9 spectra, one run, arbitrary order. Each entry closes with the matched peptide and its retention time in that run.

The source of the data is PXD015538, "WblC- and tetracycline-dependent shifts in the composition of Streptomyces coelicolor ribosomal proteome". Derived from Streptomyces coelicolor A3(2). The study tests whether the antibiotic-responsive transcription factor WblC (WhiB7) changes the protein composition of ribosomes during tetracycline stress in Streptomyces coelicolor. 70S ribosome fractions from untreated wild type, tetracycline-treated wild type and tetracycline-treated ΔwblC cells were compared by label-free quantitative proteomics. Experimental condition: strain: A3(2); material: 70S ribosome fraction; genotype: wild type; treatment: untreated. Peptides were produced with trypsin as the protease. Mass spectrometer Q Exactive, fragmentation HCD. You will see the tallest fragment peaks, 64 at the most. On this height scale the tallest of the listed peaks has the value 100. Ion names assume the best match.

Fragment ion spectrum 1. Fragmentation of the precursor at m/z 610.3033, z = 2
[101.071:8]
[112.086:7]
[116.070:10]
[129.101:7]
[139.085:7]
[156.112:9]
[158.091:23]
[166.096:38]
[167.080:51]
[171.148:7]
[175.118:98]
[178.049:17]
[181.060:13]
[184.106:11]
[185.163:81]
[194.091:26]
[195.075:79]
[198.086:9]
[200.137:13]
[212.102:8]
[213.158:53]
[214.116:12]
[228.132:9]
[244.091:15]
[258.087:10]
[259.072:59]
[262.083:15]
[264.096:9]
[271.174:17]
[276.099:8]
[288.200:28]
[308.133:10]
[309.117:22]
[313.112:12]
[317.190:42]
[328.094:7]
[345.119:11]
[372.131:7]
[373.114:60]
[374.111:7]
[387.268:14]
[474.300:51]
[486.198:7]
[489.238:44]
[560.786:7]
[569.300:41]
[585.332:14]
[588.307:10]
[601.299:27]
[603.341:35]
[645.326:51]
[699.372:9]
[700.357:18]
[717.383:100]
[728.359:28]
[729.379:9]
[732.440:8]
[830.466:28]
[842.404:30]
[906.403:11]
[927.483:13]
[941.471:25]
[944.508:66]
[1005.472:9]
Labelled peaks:
- 175.118: y1
- 288.200: y2
- 387.268: y3
- 474.300: y4
- 603.341: y5
- 717.383: y6
- 830.466: y7
- 944.508: y8
- 276.099: b2
- 158.091: y1-NH3
- 271.174: y2-NH3
- 585.332: y5-H2O
- 699.372: y6-H2O
- 700.357: y6-NH3
- 927.483: y8-NH3
- 212.102: b2-CH4SO
- 258.087: b2-H2O
- 259.072: b2-NH3
- 372.131: b3-H2O
- 373.114: b3-NH3
- 486.198: b4-NH3
- 101.071: a1
- 601.299: parent-H2O²⁺
- 200.137: int NL-CO
- 228.132: int NL
- 244.091: int NE
- 262.083: int M[Oxidation]N
- 112.086: imm(R-NH3)
Sequences that fit:
1) QM[Oxidation]NLNESVLR [99%]
Looks chimeric with: IVVNM[Oxidation]GVGDAAR, charge 2, m/z 609.32; its peaks: b2 213.158, y3 317.190, y5 489.238, y6 588.307, y7 645.326, y9 906.403, y10 1005.472
Elution time: 27.4 minutes

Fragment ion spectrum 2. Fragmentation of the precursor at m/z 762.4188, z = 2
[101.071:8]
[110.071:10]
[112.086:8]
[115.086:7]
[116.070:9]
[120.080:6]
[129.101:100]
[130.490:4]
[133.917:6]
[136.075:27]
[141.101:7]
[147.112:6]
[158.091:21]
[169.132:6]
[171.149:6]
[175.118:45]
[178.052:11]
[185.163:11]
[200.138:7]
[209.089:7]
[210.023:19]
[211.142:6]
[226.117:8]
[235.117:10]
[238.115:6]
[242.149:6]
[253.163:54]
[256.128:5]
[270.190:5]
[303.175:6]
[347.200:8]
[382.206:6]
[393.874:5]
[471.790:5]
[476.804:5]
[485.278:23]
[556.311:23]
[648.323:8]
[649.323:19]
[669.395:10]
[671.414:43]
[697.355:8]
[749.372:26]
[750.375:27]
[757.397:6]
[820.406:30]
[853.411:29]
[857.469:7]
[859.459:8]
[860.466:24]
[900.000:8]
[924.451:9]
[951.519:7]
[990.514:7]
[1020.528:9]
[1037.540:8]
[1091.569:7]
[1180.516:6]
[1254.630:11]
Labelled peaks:
- 175.118: y1
- 303.175: y3
- 671.414: y7
- 857.469: y9
- 1020.528: y10
- 1091.569: y11
- 1254.630: y12
- 270.190: b2
- 853.411: b7
- 924.451: b8
- 1037.540: b9
- 158.091: y1-NH3
- 697.355: y13-NH3²⁺
- 253.163: b2-NH3
- 112.086: imm(R-NH3)
- 136.075: imm(Y)
Sequences that fit:
1) LRYAYADALLAAGR [99%]
Elution time: 59.7 minutes

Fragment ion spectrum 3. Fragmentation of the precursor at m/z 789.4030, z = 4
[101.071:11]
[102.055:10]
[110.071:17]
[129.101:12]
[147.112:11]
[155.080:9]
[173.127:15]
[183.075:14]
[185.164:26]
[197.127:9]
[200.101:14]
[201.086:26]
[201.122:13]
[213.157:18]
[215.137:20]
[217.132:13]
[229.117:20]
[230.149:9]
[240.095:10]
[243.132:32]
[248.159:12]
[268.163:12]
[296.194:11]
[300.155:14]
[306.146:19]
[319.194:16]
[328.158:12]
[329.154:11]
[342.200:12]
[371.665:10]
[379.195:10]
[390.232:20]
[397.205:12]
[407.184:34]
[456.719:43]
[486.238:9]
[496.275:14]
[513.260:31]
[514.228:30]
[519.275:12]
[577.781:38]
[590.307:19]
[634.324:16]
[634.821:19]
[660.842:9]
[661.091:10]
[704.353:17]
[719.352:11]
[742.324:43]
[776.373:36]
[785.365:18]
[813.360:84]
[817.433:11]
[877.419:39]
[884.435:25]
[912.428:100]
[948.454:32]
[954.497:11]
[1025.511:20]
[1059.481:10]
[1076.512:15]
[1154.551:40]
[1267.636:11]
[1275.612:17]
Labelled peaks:
- 147.112: y1
- 248.159: y2
- 319.194: y3
- 390.232: y4
- 519.275: y5
- 590.307: y6
- 719.352: y7
- 776.373: y8
- 877.419: y9
- 948.454: y10
- 1076.512: y11
- 1275.612: y13
- 329.154: b3
- 514.228: b5
- 306.146: b6²⁺
- 742.324: b7
- 371.665: b7²⁺
- 813.360: b8
- 407.184: b8²⁺
- 912.428: b9
- 456.719: b9²⁺
- 1025.511: b10
- 513.260: b10²⁺
- 1154.551: b11
- 577.781: b11²⁺
- 1267.636: b12
- 634.324: b12²⁺
- 129.101: y1-H2O
- 230.149: y2-H2O
- 1059.481: y11-NH3
- 486.238: a5
- 785.365: a8
- 884.435: a9
- 173.127: int TV-CO
- 183.075: int EA-H2O
- 185.164: int VI-CO
- 197.127: int LT-H2O
- 200.101: int AQ
- 201.086: int EA
- 201.122: int TV
- 213.157: int VI
- 215.137: int LT
- 229.117: int VE
- 243.132: int IE
- 300.155: int VEA
- 328.158: int AQQ
- 342.200: int VIE
- 101.071: imm(Q)
- 102.055: imm(E)
- 634.821: b12²⁺ iso1
Sequences that fit:
1) RGDNAPMAVIELVEALTVAQQATGEAEAATK [99%]
Elution time: 102.1 minutes

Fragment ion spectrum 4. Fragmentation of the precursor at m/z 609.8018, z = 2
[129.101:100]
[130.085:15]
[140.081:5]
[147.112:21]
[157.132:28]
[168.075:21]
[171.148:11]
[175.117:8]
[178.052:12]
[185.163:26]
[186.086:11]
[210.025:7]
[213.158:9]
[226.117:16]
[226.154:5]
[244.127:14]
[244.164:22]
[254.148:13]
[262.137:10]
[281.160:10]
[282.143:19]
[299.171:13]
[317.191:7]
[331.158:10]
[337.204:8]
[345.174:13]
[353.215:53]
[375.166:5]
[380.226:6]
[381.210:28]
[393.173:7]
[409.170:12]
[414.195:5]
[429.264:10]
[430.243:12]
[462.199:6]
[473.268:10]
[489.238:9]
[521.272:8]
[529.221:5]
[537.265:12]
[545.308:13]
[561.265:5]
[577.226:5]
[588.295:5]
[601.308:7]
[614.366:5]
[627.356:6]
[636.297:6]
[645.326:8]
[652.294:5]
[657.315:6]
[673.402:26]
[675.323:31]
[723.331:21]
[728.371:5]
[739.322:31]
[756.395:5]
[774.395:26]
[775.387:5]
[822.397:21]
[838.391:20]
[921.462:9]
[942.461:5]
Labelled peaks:
- 147.112: y1
- 262.137: y2
- 409.170: y3
- 537.265: y4
- 652.294: y5
- 739.322: y6
- 838.391: y7
- 282.143: b3
- 381.210: b4
- 129.101: y1-H2O
- 130.085: y1-NH3
- 244.127: y2-H2O
- 345.174: y3-CH4SO
- 473.268: y4-CH4SO
- 588.295: y5-CH4SO
- 675.323: y6-CH4SO
- 774.395: y7-CH4SO
- 254.148: a3
- 353.215: a4
- 331.158: int SDK
Sequences that fit:
1) [Gln->pyro-Glu]-QGLVVSDKM[Oxidation]DK [99%]
Elution time: 21.6 minutes

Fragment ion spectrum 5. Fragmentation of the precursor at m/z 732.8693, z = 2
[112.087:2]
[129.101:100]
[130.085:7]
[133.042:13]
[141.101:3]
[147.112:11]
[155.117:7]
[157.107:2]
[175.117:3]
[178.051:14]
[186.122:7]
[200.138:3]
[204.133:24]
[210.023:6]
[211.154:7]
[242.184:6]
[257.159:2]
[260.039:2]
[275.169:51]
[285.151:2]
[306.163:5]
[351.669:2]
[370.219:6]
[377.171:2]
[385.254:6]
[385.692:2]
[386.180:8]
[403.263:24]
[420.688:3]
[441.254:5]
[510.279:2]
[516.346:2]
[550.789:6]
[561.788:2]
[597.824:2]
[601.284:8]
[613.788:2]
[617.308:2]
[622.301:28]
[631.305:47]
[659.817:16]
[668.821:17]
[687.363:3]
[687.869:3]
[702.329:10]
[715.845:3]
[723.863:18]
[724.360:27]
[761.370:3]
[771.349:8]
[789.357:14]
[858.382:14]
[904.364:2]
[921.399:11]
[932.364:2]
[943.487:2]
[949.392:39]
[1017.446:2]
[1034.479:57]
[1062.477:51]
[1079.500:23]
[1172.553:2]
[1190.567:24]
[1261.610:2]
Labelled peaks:
- 147.112: y1
- 204.133: y2
- 275.169: y3
- 403.263: y4
- 516.346: y5
- 370.219: b3
- 441.254: b4
- 601.284: b5
- 702.329: b6
- 351.669: b6²⁺
- 789.357: b7
- 949.392: b8
- 1062.477: b9
- 1190.567: b10
- 1261.610: b11
- 631.305: b11²⁺
- 659.817: b12²⁺
- 129.101: y1-H2O
- 130.085: y1-NH3
- 186.122: y2-H2O
- 257.159: y3-H2O
- 385.254: y4-H2O
- 771.349: b7-H2O
- 386.180: b7-H2O²⁺
- 932.364: b8-NH3
- 1172.553: b10-H2O
- 622.301: b11-H2O²⁺
- 761.370: a7
- 921.399: a8
- 1034.479: a9
- 723.863: parent-H2O²⁺
- 724.360: parent-NH3²⁺
- 200.138: int KA
- 242.184: int IK
- 285.151: int VNA
- 112.087: imm(R-NH3)
- 133.042: imm(C(cam))
Sequences that fit:
1) RVNAC[Carbamidomethyl]TSC[Carbamidomethyl]IKAGK [99%]
Elution time: 8.0 minutes

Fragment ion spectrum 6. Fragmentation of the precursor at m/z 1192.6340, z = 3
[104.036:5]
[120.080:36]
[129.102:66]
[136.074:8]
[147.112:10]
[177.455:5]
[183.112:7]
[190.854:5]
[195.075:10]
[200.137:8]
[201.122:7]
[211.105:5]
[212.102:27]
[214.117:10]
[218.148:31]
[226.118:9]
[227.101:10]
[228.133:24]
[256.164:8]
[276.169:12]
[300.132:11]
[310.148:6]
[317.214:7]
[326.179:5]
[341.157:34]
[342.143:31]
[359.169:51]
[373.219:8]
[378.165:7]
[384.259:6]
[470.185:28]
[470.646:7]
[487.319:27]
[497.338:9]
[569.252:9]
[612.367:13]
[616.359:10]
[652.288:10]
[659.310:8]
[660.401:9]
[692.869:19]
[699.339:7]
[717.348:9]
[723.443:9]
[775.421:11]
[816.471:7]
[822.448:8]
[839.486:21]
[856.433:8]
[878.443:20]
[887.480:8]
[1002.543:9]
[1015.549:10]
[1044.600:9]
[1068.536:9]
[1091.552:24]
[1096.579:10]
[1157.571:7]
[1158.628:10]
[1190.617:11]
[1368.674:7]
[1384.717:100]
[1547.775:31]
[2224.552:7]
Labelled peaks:
- 147.112: y1
- 218.148: y2
- 317.214: y3
- 487.319: y5
- 616.359: y6
- 816.471: y8
- 1044.600: y10
- 1158.628: y12
- 1384.717: y14
- 692.869: y14²⁺
- 1547.775: y15
- 212.102: b2
- 359.169: b3
- 717.348: b6
- 1091.552: b9
- 1190.617: b10
- 887.480: b15²⁺
- 1096.579: b19²⁺
- 129.102: y1-H2O
- 200.137: y2-H2O
- 201.122: y2-NH3
- 195.075: b2-NH3
- 341.157: b3-H2O
- 342.143: b3-NH3
- 699.339: b6-H2O
- 214.117: int VN
- 227.101: int PE
- 228.133: int QV
- 256.164: int LAA
- 276.169: int FK
- 373.219: int PFK
- 378.165: int TEF
- 384.259: int KLAA
- 470.185: int PEGGE
- 569.252: int PEGGEV
- 120.080: imm(F)
- 136.074: imm(Y)
Sequences that fit:
1) NPFKTEFQVVNLDKLAALYPEGGEVTVEGLVAK [99%]
Elution time: 95.7 minutes

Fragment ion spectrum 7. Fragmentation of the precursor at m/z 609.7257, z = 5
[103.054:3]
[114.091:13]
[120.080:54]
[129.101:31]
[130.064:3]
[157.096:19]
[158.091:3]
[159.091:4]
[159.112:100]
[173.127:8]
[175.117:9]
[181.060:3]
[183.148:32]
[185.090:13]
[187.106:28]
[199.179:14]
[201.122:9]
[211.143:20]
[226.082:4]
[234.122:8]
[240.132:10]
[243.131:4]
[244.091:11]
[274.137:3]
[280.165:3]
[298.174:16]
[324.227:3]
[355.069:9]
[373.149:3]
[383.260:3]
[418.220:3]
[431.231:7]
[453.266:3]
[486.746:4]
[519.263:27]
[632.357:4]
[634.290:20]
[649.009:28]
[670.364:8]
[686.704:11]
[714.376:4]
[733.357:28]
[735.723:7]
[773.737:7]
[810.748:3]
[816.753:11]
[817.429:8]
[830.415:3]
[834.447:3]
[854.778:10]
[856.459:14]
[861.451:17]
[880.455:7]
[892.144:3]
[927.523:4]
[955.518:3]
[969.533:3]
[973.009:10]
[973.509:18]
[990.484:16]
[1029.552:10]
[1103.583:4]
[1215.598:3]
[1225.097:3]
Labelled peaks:
- 175.117: y1
- 418.220: y3
- 519.263: y4
- 634.290: y5
- 733.357: y6
- 861.451: y7
- 431.231: y7²⁺
- 990.484: y8
- 830.415: y15²⁺
- 973.009: y18²⁺
- 649.009: y18³⁺
- 1029.552: y19²⁺
- 686.704: y19³⁺
- 735.723: y20³⁺
- 773.737: y21³⁺
- 816.753: y22³⁺
- 892.144: y24³⁺
- 187.106: b2
- 274.137: b3
- 158.091: y1-NH3
- 486.746: y8-H2O²⁺
- 159.112: a2
- 157.096: int SP-CO
- 173.127: int LS-CO
- 183.148: int PL-CO
- 185.090: int SP
- 201.122: int LS
- 211.143: int PL
- 226.082: int EN-H2O
- 243.131: int IE
- 244.091: int EN
- 280.165: int SPL-H2O
- 298.174: int SPL
- 324.227: int PLI
- 453.266: int PLIE
- 714.376: int PLIENF
- 120.080: imm(F)
- 159.091: imm(W)
- 973.509: y18²⁺ iso1
Sequences that fit:
1) SVSPLIENFLSVVRDGGGKVEKVDTWGR [99%]
Elution time: 97.0 minutes

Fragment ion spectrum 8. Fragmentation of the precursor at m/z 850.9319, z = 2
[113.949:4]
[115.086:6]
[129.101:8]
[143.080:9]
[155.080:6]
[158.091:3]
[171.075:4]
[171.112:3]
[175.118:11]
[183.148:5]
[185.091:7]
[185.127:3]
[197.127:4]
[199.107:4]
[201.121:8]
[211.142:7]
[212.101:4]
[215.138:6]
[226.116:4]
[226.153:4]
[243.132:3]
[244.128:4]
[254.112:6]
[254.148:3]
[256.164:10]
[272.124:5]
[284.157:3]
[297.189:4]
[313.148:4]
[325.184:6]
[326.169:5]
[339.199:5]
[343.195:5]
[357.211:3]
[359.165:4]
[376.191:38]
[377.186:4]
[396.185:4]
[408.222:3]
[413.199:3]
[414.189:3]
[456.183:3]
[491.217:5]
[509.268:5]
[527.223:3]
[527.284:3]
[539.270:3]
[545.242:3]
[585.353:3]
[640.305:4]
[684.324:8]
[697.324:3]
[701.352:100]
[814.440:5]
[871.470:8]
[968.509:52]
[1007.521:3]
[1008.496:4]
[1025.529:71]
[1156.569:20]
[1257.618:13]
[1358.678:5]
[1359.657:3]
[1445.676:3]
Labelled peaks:
- 175.118: y1
- 376.191: y3
- 491.217: y4
- 701.352: y6
- 814.440: y7
- 968.509: y9
- 1025.529: y10
- 1156.569: y11
- 1257.618: y12
- 143.080: b2
- 256.164: b3
- 343.195: b4
- 158.091: y1-NH3
- 359.165: y3-NH3
- 684.324: y6-NH3
- 1007.521: y10-H2O
- 1008.496: y10-NH3
- 325.184: b4-H2O
- 527.284: b6-H2O
- 115.086: a2
- 155.080: int GP
- 171.112: int GI
- 183.148: int IP-CO
- 185.127: int AL
- 201.121: int LS
- 211.142: int IP
- 212.101: int GPG
- 326.169: int PLD
- 413.199: int PLDS
Sequences that fit:
1) AALSTTMGPGIPLDSNR [99%]
Elution time: 54.9 minutes

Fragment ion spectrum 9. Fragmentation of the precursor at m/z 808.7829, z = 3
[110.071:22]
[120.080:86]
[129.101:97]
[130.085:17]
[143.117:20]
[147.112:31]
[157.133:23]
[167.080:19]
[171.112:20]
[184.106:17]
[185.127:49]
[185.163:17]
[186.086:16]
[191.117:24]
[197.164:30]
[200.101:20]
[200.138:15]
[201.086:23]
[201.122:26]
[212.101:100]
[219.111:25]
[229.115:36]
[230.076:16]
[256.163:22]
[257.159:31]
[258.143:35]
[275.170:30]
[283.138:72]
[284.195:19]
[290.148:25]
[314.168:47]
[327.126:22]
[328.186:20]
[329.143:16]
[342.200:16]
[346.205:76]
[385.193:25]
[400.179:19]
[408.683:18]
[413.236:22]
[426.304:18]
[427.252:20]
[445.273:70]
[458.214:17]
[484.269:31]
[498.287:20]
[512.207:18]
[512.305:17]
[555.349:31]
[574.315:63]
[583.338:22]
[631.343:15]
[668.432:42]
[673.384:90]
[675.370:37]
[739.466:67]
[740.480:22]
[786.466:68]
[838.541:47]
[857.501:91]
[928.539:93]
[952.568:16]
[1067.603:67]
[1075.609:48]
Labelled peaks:
- 147.112: y1
- 275.170: y2
- 346.205: y3
- 445.273: y4
- 574.315: y5
- 673.384: y6
- 786.466: y7
- 857.501: y8
- 928.539: y9
- 1075.609: y10
- 426.304: b4
- 555.349: b5
- 668.432: b6
- 739.466: b7
- 838.541: b8
- 952.568: b9
- 1067.603: b10
- 675.370: b13²⁺
- 129.101: y1-H2O
- 130.085: y1-NH3
- 257.159: y2-H2O
- 258.143: y2-NH3
- 328.186: y6-H2O²⁺
- 631.343: b12-NH3²⁺
- 143.117: int AV-CO
- 157.133: int LA-CO
- 171.112: int AV
- 184.106: int PN-CO
- 185.127: int LA
- 186.086: int NA
- 191.117: int AF-CO
- 200.101: int AQ
- 201.086: int AE
- 201.122: int VE-CO
- 212.101: int PN
- 219.111: int AF
- 229.115: int VE
- 230.076: int ND
- 256.163: int AAL
- 283.138: int PNA
- 284.195: int LAV
- 290.148: int AFA
- 314.168: int LAE
- 327.126: int NDP
- 329.143: int VND
- 342.200: int LVE
- 400.179: int AVND
- 413.236: int ELAV
- 427.252: int ILAE
- 120.080: imm(F)
Sequences that fit:
1) KILAELAVNDPNAFAALVEVAQK [99%]
Elution time: 95.8 minutes